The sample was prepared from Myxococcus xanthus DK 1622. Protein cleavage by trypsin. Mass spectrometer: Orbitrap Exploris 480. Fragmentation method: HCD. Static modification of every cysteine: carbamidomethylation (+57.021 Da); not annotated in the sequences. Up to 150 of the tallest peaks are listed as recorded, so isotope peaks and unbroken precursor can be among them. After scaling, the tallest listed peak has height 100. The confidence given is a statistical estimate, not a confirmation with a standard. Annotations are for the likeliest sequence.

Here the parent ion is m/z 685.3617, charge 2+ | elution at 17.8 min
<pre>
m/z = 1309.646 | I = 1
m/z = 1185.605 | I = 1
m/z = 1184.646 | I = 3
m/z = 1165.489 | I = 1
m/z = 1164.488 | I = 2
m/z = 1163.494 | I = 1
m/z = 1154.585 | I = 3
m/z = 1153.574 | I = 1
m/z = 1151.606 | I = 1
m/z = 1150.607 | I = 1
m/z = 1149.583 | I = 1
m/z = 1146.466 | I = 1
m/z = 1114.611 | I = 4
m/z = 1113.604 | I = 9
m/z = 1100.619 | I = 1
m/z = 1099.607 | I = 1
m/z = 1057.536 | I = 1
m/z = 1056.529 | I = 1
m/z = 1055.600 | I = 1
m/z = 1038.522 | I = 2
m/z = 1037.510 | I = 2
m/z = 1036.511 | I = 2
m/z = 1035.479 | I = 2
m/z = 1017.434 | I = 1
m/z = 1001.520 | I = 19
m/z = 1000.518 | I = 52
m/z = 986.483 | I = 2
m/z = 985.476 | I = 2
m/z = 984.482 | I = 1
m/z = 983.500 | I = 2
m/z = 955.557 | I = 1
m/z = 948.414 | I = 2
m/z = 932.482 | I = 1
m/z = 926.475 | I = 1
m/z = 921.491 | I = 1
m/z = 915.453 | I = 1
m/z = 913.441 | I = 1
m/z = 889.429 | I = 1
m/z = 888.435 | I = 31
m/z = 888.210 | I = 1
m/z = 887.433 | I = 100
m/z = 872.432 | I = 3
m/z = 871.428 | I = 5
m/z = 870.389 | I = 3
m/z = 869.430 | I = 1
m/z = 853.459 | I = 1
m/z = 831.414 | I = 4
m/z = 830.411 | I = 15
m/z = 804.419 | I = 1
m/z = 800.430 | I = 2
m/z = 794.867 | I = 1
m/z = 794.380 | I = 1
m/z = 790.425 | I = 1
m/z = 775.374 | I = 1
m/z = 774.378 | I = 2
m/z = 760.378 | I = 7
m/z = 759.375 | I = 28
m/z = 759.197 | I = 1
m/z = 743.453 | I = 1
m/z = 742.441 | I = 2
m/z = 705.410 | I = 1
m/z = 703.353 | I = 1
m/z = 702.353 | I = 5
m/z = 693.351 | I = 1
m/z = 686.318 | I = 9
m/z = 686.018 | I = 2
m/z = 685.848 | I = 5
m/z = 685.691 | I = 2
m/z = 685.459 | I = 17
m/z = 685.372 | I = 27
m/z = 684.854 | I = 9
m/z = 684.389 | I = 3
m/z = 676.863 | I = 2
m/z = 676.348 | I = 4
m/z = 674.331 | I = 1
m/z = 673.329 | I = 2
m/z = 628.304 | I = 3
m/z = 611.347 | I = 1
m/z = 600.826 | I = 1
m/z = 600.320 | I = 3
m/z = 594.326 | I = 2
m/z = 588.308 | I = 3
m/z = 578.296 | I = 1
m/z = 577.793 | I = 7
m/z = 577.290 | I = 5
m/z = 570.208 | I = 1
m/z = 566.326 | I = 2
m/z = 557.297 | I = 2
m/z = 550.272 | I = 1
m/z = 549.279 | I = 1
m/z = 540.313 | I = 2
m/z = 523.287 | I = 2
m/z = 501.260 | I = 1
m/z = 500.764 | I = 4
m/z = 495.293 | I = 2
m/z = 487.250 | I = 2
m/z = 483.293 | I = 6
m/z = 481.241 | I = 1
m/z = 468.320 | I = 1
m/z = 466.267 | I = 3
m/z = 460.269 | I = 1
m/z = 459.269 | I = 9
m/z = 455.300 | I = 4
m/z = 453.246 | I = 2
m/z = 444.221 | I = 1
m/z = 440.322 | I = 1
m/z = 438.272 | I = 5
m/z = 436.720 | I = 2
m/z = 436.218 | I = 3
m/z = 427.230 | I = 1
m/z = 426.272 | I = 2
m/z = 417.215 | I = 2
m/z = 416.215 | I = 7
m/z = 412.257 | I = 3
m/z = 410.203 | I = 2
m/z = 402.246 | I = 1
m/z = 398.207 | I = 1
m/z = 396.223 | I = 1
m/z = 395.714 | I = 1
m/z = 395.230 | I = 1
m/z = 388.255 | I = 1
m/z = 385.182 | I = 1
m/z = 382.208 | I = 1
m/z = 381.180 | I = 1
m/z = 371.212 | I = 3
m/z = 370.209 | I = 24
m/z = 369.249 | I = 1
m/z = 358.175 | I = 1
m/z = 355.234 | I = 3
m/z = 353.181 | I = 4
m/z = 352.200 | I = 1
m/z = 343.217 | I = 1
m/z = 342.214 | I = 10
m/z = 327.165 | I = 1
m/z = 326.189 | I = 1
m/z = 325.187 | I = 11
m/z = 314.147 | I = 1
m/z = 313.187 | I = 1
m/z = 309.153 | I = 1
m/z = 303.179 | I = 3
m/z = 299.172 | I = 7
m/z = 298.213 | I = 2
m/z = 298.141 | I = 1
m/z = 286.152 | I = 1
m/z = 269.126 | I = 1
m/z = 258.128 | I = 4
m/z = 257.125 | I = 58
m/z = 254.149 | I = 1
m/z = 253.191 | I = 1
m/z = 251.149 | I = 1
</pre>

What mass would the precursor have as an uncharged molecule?
Multiplying (m/z − 1.00728) by 2 gives a neutral mass of 1368.709 Da.

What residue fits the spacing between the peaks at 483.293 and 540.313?
The gap equals 57.020 and corresponds to glycine (G), which has a residue mass of 57.021.

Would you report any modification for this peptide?
Nope.

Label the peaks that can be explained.
- 887.433: y9
- 257.125: b3
- 1000.518: y10
- 888.435: y9 isotope
- 759.375: y7
- 370.209: b4
- 1001.520: y10 isotope
- 830.411: y8
- 342.214: a4
- 1113.604: y11
- 459.269: y4
- 760.378: y7 isotope
- 299.172: NAL internal
- 483.293: b5
- 702.353: y6
- 455.300: a5
- 353.181: b4-NH3
- 1114.611: y11 isotope
- 831.414: y8 isotope
- 258.128: b3 isotope
- 500.764: y10++
- 1184.646: y12
- 588.308: y5
- 303.179: y2
- 412.257: NALL internal
- 355.234: ALLG internal
- 466.267: b5-NH3
- 371.212: b4 isotope
- 594.326: b7-NH3
- 298.213: ALL internal
- 540.313: b6
- 523.287: b6-NH3
- 983.500: y10-NH3
- 869.430: y9-H2O
- 611.347: b7
- 460.269: y4 isotope
- 703.353: y6 isotope
- 402.246: y3
- 352.200: b4-H2O
- 343.217: a4 isotope
- 444.221: y9++
- 286.152: y2-NH3

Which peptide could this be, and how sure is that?
ANALLGAGNEGVQR
Chance of being right: 98%
Probable co-eluting peptide: QLTSHPDADSEPTWAPDGK [z=3] - y4 416.215, y5 487.250, y6 673.329, y7 774.378, y8 871.428